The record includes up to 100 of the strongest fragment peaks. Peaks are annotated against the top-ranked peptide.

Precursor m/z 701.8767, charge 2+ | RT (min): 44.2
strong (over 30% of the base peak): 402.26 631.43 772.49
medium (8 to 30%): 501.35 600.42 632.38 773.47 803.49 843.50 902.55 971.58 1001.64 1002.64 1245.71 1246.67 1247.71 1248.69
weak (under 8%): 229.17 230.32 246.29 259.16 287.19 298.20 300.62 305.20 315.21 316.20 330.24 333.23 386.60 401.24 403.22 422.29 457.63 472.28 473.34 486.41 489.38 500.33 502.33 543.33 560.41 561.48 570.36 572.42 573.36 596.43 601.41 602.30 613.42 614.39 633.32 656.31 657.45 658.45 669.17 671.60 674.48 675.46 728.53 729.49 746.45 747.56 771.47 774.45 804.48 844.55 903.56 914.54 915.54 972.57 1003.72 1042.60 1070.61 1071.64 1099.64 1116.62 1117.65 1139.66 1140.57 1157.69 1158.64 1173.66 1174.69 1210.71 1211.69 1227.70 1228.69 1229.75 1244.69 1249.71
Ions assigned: [(333.23, "y3"), (489.38, "y5"), (560.41, "y6"), (631.43, "y7"), (746.45, "y8"), (803.49, "y9"), (902.55, "y10"), (1001.64, "y11"), (1116.62, "y12"), (287.19, "b1"), (402.26, "b2"), (501.35, "b3"), (600.42, "b4"), (657.45, "b5"), (772.49, "b6"), (843.50, "b7"), (914.54, "b8"), (971.58, "b9"), (1070.61, "b10"), (1157.69, "b11"), (1228.69, "b12"), (472.28, "y5-NH3"), (613.42, "y7-H2O"), (473.34, "a3"), (572.42, "a4"), (403.22, "b2 M+1"), (502.33, "b3 M+1"), (601.41, "b4 M+1"), (632.38, "y7 M+1"), (658.45, "b5 M+1"), (747.56, "y8 M+1"), (773.47, "b6 M+1"), (804.48, "y9 M+1"), (844.55, "b7 M+1"), (903.56, "y10 M+1"), (915.54, "b8 M+1"), (972.57, "b9 M+1"), (1002.64, "y11 M+1"), (1071.64, "b10 M+1"), (1117.65, "y12 M+1"), (1158.64, "b11 M+1"), (1229.75, "b12 M+1")]
Potential peptides:
  (tmt)-GDVVGDAAGVSAR (0.99)
Mods: a TMT 6/10/11-plex tag on the N-terminus
Molecular formula: C55[13C]4H100N17[15N]O21
Monoisotopic mass: 1401.7415 Da
Mass error: -1.9 ppm
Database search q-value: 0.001
Stretches of unproven order: none

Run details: The sample is from Pelagomonas calceolata. Experimental condition: strain: CCMP1756; material: cells; medium: Aquil synthetic seawater; mixed conditions: iron replete, deplete and resupply at high and low light, day and night, plus pooled reference; fraction: 10. Peptides were produced with trypsin as the protease. MS/MS on LTQ Orbitrap Velos, fragmentation by CID. Fragments were measured at unit resolution, so match them within 0.5 m/z.